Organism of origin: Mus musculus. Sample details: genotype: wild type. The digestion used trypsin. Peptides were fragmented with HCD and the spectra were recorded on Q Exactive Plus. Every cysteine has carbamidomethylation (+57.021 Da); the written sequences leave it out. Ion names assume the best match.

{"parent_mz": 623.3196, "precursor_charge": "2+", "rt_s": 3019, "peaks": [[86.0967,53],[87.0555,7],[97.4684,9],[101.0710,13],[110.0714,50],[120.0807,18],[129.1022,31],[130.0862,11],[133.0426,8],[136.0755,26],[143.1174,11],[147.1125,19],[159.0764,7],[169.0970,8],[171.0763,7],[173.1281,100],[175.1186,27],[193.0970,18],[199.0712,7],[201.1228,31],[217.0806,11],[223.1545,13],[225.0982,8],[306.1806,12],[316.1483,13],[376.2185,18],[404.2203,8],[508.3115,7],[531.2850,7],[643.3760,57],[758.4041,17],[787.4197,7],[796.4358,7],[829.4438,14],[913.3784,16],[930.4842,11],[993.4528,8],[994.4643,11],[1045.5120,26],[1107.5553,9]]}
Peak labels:
173.1281: a2
643.3760: y7
86.0967: Imm-L/I
129.1022: y1-H2O
201.1228: b2
1045.5120: y11
147.1125: y1
376.2185: y4
758.4041: y8
829.4438: y9
316.1483: b3
130.0862: y1-NH3
217.0806: int(DT)
930.4842: y10
169.0970: int(PA)
199.0712: int(DT-H2O)
159.0764: int(TG)
First choice: SLDTADPAVTGAK (confidence 0.99)
PTMs: none
Elemental formula: C52H88N14O21
Theoretical neutral mass: 1244.6248 Da
Error: -0.2 ppm
Cleavages seen: 7 of 12
Protein: Ras-related protein Rab-3A (Rab3a, P63011)
Protein's organism: Mus musculus
Precursor neutral mass: 1244.625 Da
Specificity: one end was not made by the enzyme